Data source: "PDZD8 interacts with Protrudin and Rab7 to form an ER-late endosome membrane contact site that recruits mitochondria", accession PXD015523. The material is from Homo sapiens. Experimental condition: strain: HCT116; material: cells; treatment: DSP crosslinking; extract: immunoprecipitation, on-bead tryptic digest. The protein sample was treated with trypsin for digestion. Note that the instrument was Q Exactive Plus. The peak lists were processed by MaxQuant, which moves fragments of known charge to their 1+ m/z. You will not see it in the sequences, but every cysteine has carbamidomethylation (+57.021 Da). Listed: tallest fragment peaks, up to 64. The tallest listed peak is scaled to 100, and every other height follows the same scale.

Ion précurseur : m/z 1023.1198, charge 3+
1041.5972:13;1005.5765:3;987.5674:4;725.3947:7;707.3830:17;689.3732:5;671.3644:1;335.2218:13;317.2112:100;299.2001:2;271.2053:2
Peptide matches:
1. AHFIMDDPAGNSYLQNVYAPEDDPEMK	outside chance, 30%
2. other	favoured, 70%
Neutral mass: 3066.338 Da
Marked peaks: no ion series assigned